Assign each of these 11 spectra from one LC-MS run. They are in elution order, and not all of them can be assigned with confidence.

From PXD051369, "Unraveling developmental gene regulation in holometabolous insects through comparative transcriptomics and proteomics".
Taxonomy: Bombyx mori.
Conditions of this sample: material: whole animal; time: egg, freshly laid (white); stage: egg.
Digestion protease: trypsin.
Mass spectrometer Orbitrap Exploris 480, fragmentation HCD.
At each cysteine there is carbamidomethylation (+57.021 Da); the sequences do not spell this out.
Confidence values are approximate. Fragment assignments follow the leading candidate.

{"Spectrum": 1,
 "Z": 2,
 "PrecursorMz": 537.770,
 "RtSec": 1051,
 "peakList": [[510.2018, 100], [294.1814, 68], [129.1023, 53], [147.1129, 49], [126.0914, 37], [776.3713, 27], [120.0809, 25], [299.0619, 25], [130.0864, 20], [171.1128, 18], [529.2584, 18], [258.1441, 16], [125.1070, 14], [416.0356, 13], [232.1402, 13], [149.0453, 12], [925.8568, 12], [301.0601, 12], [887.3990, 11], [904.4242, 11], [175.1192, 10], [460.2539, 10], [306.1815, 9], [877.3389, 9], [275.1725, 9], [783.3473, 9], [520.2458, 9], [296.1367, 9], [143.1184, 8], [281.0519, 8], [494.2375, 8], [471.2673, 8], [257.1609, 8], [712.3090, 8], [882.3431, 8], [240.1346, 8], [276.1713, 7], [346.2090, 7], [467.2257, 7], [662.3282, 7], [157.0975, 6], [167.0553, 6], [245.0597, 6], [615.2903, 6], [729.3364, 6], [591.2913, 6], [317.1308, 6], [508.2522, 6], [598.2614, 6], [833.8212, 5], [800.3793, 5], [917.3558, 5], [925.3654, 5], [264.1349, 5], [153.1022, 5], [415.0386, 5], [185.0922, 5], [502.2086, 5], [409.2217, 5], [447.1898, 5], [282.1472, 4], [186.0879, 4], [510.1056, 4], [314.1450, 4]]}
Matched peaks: 129.1023 is y_1-18; 130.0864 is y_1-17; 143.1184 is a_1; 147.1129 is y_1; 171.1128 is b_1; 257.1609 is y_2-18; 258.1441 is y_2-17; 275.1725 is y_2; 282.1472 is b_2-17; 314.1450 is internal-QNA; 317.1308 is internal-NAM; 346.2090 is y_3; 460.2539 is y_4; 467.2257 is b_4-17; 529.2584 is precursor-17^2; 591.2913 is y_5; 598.2614 is b_5-17; 615.2903 is b_5; 662.3282 is y_6; 712.3090 is b_6-17; 729.3364 is b_6; 776.3713 is y_7; 783.3473 is b_7-17; 800.3793 is b_7; 887.3990 is y_8-17; 904.4242 is y_8
Call: [+42.0106]-KQNAMNAQK
Confidence: good

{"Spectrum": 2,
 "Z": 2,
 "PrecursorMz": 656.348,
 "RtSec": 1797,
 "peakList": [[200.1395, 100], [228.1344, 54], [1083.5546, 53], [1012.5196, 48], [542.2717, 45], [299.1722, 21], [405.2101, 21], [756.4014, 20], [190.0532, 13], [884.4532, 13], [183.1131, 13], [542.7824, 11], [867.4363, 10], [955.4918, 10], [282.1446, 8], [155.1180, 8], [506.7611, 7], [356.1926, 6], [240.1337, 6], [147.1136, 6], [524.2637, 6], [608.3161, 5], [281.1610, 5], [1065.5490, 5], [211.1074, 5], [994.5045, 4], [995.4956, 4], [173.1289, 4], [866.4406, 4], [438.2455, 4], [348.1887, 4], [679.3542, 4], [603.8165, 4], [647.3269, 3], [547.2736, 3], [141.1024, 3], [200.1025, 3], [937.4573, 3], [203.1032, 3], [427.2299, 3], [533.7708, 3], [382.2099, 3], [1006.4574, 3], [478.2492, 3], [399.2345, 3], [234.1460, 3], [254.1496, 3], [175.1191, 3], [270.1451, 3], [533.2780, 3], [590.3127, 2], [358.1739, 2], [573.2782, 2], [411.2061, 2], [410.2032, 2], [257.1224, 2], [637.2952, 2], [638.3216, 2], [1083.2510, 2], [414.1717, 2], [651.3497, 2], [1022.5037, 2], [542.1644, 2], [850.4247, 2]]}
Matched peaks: 147.1136 is y_1; 200.1025 is internal-AQ; 200.1395 is a_2; 211.1074 is b_2-17; 228.1344 is b_2; 234.1460 is y_2; 257.1224 is internal-GAQ; 281.1610 is b_3-18; 282.1446 is b_3-17; 299.1722 is b_3; 348.1887 is y_4; 356.1926 is b_4; 358.1739 is internal-GAQT; 399.2345 is a_5; 405.2101 is y_5; 410.2032 is b_5-17; 427.2299 is b_5; 478.2492 is y_10^2; 506.7611 is y_11^2; 524.2637 is y_6-18; 533.2780 is y_12-18^2; 533.7708 is y_12-17^2; 542.2717 is y_6; 590.3127 is y_13-17^2; 638.3216 is b_7-18; 647.3269 is precursor-17^2; 756.4014 is y_8; 866.4406 is y_9-18; 867.4363 is y_9-17; 884.4532 is y_9; 955.4918 is y_10; 994.5045 is y_11-18; 995.4956 is y_11-17; 1012.5196 is y_11; 1065.5490 is y_12-18; 1083.5546 is y_12
Call: NLAGAQTIHGGGSK as its M+1 isotope
Confidence: firm

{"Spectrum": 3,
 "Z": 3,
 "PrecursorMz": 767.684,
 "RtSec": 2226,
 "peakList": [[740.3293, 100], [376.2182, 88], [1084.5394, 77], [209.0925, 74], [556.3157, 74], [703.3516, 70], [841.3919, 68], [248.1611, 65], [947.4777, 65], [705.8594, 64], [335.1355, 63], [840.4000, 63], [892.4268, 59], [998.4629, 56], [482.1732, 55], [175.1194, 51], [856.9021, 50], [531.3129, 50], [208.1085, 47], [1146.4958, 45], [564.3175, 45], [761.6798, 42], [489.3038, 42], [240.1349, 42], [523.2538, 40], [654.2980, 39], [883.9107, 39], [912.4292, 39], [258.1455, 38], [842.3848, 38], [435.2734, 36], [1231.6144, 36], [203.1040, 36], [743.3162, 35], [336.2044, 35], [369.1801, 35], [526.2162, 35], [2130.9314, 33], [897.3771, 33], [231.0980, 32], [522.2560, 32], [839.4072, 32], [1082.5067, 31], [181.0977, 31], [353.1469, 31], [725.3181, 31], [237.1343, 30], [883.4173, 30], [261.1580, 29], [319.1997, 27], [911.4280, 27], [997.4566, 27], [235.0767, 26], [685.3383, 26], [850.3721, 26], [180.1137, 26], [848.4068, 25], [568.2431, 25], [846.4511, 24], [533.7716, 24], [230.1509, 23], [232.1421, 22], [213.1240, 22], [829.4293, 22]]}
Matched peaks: 208.1085 is b_2-18; 209.0925 is b_2-17; 230.1509 is y_2-18; 248.1611 is y_2; 319.1997 is y_3; 353.1469 is b_4-17; 376.2182 is y_4; 489.3038 is y_5; 526.2162 is b_10-18^2; 533.7716 is y_10-18^2; 761.6798 is precursor-17^3; 856.9021 is y_15^2; 883.4173 is y_16-18^2; 883.9107 is y_16-17^2; 892.4268 is y_16^2; 897.3771 is b_16-18^2; 947.4777 is y_9; 1084.5394 is y_10; 1231.6144 is y_11
Call: QPGSM[+15.9949]ATNEHFHTNNEIGATK as its M+1 isotope
Confidence: good

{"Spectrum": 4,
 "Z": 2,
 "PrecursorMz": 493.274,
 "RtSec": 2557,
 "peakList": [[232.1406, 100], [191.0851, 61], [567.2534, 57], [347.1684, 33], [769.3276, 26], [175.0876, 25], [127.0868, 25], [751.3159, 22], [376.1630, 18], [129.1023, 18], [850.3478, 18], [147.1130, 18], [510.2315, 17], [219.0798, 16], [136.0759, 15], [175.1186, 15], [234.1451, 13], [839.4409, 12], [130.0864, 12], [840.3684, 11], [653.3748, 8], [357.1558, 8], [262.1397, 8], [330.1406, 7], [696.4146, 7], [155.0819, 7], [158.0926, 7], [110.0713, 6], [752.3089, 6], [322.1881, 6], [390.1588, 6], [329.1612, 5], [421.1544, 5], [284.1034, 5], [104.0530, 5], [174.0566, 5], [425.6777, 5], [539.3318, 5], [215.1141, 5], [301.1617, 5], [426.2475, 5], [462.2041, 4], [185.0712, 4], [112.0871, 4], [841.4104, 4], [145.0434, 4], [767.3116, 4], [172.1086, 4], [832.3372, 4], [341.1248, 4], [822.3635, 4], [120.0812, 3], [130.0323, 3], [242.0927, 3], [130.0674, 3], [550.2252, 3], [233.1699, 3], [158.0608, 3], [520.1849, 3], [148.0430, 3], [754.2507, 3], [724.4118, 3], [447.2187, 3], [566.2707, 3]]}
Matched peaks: 112.0871 is immonium R-17; 129.1023 is y_1-18; 130.0864 is y_1-17; 147.1130 is y_1; 262.1397 is y_2; 426.2475 is b_3; 447.2187 is y_4; 539.3318 is b_4; 653.3748 is b_5; 696.4146 is a_6; 724.4118 is b_6; 839.4409 is b_7
Call: [+42.0106]-RNILNADK
Confidence: speculative

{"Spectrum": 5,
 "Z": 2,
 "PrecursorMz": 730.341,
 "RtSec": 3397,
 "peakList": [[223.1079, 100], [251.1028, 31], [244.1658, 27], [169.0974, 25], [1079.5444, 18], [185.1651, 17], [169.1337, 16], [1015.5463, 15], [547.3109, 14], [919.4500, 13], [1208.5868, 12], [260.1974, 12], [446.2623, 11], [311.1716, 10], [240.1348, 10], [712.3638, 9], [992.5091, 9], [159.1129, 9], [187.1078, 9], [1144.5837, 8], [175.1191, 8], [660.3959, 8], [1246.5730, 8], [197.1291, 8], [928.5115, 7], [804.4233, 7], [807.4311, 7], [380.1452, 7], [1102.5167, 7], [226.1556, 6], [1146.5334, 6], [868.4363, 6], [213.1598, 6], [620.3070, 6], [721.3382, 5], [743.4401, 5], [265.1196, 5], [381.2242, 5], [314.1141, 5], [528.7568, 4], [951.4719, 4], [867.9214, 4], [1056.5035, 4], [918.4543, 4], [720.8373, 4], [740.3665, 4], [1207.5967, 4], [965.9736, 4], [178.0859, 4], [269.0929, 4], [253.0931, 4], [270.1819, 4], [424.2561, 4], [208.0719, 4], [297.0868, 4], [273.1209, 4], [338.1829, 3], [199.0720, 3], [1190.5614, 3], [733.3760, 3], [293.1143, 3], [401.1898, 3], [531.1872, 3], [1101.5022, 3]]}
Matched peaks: 223.1079 is a_2; 251.1028 is b_2; 260.1974 is y_2; 265.1196 is internal-YE-28; 273.1209 is internal-SGQ; 293.1143 is internal-YE; 380.1452 is b_3; 446.2623 is y_4; 547.3109 is y_5; 660.3959 is y_6; 720.8373 is precursor-18^2; 721.3382 is precursor-17^2; 807.4311 is y_7; 918.4543 is y_8-17; 919.4500 is y_8-17+i; 928.5115 is y_9-64; 992.5091 is y_9; 1015.5463 is y_10-64; 1079.5444 is y_10; 1144.5837 is y_11-64; 1208.5868 is y_11
Call: SYESGQM[+15.9949]LTGELK as its M+1 isotope
Confidence: firm

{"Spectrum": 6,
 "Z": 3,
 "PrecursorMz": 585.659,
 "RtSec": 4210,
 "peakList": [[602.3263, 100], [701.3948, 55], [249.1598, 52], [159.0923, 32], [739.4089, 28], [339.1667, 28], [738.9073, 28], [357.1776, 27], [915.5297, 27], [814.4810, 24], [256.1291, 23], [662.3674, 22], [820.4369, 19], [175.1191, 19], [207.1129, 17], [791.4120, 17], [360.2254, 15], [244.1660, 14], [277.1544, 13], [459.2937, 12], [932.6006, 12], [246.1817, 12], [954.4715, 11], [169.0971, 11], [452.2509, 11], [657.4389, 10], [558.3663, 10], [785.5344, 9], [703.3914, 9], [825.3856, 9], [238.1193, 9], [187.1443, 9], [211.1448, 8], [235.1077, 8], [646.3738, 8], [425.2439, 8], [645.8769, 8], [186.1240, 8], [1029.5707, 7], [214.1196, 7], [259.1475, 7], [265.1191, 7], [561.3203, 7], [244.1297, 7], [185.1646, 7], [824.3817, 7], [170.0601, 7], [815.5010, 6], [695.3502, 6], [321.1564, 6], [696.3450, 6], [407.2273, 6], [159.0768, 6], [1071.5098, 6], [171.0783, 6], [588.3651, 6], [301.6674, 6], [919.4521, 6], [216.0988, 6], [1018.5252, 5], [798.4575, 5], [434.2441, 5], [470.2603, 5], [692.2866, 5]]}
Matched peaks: 246.1817 is y_2; 249.1598 is a_2; 259.1475 is b_2-18; 277.1544 is b_2; 360.2254 is y_3; 459.2937 is y_4; 558.3663 is y_5; 588.3651 is y_10^2; 645.8769 is y_11^2; 646.3738 is y_11^2+i; 657.4389 is y_6; 703.3914 is y_12^2; 738.9073 is y_13^2; 739.4089 is y_13^2+i; 785.5344 is y_7; 820.4369 is y_14^2; 932.6006 is y_8
Call: IYADDDKFKVVVNVK as its M+2 isotope
Confidence: firm

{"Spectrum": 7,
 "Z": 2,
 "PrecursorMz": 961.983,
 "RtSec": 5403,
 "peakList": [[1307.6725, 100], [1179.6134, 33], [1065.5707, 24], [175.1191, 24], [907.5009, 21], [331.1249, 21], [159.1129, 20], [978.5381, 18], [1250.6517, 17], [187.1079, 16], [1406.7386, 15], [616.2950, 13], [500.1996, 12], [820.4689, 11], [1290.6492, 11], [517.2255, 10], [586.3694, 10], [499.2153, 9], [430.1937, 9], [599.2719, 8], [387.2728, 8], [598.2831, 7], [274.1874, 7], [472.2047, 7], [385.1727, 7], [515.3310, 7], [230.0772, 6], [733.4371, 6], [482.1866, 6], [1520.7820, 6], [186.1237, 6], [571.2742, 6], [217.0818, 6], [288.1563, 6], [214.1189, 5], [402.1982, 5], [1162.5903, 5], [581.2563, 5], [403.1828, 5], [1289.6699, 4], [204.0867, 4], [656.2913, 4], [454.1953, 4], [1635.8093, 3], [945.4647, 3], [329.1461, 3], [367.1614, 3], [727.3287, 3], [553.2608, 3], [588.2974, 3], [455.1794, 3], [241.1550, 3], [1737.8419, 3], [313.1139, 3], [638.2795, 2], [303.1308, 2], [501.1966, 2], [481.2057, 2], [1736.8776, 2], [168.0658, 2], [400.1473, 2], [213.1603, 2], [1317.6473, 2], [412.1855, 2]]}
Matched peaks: 159.1129 is a_2; 175.1191 is y_1; 186.1237 is internal-NV-28; 187.1079 is b_2; 213.1603 is internal-LV; 214.1189 is internal-NV; 217.0818 is internal-TN[+0.9840]; 230.0772 is internal-N[+0.9840]N; 274.1874 is y_2; 288.1563 is b_3; 313.1139 is internal-TN[+0.9840]N-18; 329.1461 is internal-N[+0.9840]NV; 331.1249 is internal-TN[+0.9840]N; 385.1727 is b_4-18; 387.2728 is y_3; 403.1828 is b_4; 430.1937 is internal-VTN[+0.9840]N; 499.2153 is b_5-18; 500.1996 is b_5-17; 515.3310 is y_4; 517.2255 is b_5; 586.3694 is y_5; 588.2974 is a_6; 598.2831 is b_6-18; 599.2719 is b_6-17; 616.2950 is b_6; 656.2913 is b_7-17; 727.3287 is b_8-17; 733.4371 is y_6; 820.4689 is y_7; 907.5009 is y_8; 978.5381 is y_9; 1065.5707 is y_10; 1162.5903 is y_11-17; 1179.6134 is y_11; 1250.6517 is y_12; 1289.6699 is y_13-18; 1290.6492 is y_13-17; 1307.6725 is y_13; 1406.7386 is y_14; 1520.7820 is y_15; 1635.8093 is y_16
Call: SVTN[+0.9840]NVGANSASSFAQLVR
Confidence: firm

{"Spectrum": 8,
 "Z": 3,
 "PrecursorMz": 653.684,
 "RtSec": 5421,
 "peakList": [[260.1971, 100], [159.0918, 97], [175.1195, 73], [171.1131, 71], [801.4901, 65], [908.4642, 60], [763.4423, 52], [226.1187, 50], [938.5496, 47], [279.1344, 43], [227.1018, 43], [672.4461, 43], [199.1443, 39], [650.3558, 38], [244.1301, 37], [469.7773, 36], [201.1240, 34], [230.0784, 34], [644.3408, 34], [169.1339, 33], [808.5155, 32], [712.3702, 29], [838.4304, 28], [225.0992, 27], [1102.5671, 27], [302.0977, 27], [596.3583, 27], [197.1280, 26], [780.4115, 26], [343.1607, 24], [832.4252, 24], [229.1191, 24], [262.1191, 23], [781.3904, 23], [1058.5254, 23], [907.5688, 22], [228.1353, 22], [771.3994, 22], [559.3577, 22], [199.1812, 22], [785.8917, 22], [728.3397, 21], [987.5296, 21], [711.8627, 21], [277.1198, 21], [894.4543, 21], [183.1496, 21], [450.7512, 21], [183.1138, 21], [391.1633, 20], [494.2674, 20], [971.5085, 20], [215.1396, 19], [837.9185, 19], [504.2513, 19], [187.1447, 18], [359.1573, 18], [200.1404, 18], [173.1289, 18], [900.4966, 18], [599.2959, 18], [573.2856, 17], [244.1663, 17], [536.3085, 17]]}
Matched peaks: 171.1131 is b_2; 260.1971 is y_2; 359.1573 is internal-DKD; 391.1633 is internal-NFE; 450.7512 is y_7^2; 494.2674 is y_8^2; 536.3085 is y_4; 650.3558 is y_5; 711.8627 is b_13^2; 712.3702 is b_13^2+i; 763.4423 is y_6; 771.3994 is y_13-18^2; 780.4115 is y_13^2; 837.9185 is y_14^2; 894.4543 is y_15^2; 900.4966 is y_7; 971.5085 is b_9; 987.5296 is y_8; 1058.5254 is b_10; 1102.5671 is y_9
Call: GLIDKDTLDSHLNFEIK as its M+1 isotope
Confidence: firm

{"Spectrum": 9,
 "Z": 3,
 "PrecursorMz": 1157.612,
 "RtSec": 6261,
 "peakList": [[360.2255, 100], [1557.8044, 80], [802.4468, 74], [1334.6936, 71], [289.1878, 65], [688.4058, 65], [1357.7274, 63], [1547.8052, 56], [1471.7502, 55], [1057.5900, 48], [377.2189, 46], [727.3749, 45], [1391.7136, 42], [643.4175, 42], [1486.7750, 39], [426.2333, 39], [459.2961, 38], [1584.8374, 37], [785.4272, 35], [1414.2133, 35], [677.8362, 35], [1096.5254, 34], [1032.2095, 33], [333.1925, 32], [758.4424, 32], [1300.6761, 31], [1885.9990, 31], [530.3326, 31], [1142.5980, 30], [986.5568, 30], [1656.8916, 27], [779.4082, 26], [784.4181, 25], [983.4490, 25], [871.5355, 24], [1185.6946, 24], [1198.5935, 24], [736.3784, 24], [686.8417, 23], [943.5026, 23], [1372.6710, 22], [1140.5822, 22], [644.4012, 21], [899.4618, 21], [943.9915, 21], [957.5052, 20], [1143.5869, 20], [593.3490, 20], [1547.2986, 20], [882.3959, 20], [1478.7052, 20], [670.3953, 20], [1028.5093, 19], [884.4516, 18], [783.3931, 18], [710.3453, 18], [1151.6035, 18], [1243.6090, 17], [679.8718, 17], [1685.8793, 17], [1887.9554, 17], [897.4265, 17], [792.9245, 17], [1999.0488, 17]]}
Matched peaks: 289.1878 is y_3; 360.2255 is y_4; 377.2189 is b_3; 426.2333 is internal-PTIN; 459.2961 is y_5; 530.3326 is y_6; 593.3490 is y_12^2; 643.4175 is y_7; 670.3953 is b_6-18; 677.8362 is b_12-18^2; 686.8417 is b_12^2; 688.4058 is b_6; 727.3749 is b_13-18^2; 736.3784 is b_13^2; 758.4424 is y_8; 779.4082 is y_16^2; 784.4181 is b_14-17^2; 785.4272 is b_7-17; 792.9245 is b_14^2; 802.4468 is b_7; 871.5355 is y_9; 884.4516 is y_18-17^2; 943.5026 is y_19^2; 986.5568 is y_10; 1057.5900 is y_11; 1142.5980 is b_10; 1151.6035 is precursor-17^3; 1185.6946 is y_12; 1198.5935 is b_22-17^2; 1334.6936 is y_26^2; 1357.7274 is y_14; 1372.6710 is b_12; 1391.7136 is y_27^2; 1414.2133 is b_26^2; 1471.7502 is b_13; 1486.7750 is y_15; 1547.2986 is y_30^2; 1547.8052 is y_30^2+i; 1557.8044 is y_16; 1584.8374 is b_14; 1656.8916 is y_17; 1685.8793 is b_15; 1885.9990 is y_19
Call: KTFPTINPQDETVITQVAEGDKADIDLAVAAAK as its M+1 isotope
Confidence: firm

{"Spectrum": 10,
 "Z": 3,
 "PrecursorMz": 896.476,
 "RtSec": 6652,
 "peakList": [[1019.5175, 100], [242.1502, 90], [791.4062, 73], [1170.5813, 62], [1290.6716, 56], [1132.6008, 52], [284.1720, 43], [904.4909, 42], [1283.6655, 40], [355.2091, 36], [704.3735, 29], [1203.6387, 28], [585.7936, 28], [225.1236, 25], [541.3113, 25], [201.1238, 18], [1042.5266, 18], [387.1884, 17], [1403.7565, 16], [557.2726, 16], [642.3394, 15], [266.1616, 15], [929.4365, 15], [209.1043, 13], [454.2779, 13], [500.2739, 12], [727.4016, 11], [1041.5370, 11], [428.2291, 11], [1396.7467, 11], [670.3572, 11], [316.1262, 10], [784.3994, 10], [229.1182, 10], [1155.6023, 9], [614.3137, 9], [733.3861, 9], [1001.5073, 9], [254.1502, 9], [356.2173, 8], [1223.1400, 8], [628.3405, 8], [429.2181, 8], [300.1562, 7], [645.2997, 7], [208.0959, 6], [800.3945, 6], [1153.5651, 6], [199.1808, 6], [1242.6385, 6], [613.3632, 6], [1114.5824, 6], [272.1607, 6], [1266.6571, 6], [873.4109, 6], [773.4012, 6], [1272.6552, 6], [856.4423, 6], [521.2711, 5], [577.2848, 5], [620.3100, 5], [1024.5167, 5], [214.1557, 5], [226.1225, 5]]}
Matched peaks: 201.1238 is internal-LS; 209.1043 is internal-AH; 214.1557 is a_2; 225.1236 is b_2-17; 229.1182 is internal-ID; 242.1502 is b_2; 254.1502 is internal-LSA-18; 266.1616 is y_2-18; 272.1607 is internal-LSA; 284.1720 is y_2; 300.1562 is internal-AID; 355.2091 is y_3; 356.2173 is internal-EIL; 387.1884 is internal-KEE; 428.2291 is b_3; 454.2779 is y_4; 500.2739 is internal-KEEI; 521.2711 is b_8^2; 541.3113 is y_5; 557.2726 is b_4; 577.2848 is b_9-17^2; 585.7936 is b_9^2; 642.3394 is b_10^2; 670.3572 is b_5; 704.3735 is y_6; 733.3861 is b_12-18^2; 773.4012 is y_7-18; 784.3994 is b_6; 791.4062 is y_7; 904.4909 is y_8; 1001.5073 is y_9-18; 1019.5175 is y_9; 1024.5167 is b_8-17; 1041.5370 is b_8; 1114.5824 is y_10-18; 1132.6008 is y_10; 1170.5813 is b_9; 1203.6387 is y_11; 1223.1400 is y_21^2; 1272.6552 is y_12-18; 1283.6655 is b_10; 1290.6716 is y_12; 1396.7467 is b_11; 1403.7565 is y_13
Call: LQWELNKEEILSAIDISYSVAHK as its M+1 isotope
Confidence: firm

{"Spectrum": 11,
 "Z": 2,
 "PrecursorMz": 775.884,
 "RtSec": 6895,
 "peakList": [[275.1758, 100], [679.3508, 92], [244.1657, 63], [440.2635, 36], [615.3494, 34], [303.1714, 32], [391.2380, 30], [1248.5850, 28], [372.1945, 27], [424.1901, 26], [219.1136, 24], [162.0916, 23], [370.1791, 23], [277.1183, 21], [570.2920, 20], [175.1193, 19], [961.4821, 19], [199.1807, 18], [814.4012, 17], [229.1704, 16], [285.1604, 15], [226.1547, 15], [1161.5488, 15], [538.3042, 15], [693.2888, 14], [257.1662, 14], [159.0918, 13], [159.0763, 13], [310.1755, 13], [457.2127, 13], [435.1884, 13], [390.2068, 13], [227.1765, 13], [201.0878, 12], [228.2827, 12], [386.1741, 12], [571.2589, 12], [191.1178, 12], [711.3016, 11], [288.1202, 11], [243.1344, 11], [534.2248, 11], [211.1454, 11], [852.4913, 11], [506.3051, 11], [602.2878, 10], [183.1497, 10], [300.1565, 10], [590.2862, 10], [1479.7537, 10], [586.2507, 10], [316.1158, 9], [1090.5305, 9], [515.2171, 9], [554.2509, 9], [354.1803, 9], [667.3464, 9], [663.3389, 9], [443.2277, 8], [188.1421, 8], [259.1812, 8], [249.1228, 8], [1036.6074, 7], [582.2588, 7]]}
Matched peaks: 226.1547 is y_2-18; 244.1657 is y_2; 275.1758 is a_2; 285.1604 is b_2-18; 288.1202 is internal-SAE; 303.1714 is b_2; 372.1945 is b_3-18; 390.2068 is b_3; 391.2380 is y_3; 424.1901 is internal-EFF; 435.1884 is internal-FSAE; 443.2277 is b_4-18; 538.3042 is y_4; 571.2589 is internal-FFEF; 590.2862 is b_5; 667.3464 is y_5; 814.4012 is y_6; 961.4821 is y_7; 1090.5305 is y_8; 1161.5488 is y_9; 1248.5850 is y_10
Call: [+42.0106]-LFSAEFFEFFPK
Confidence: good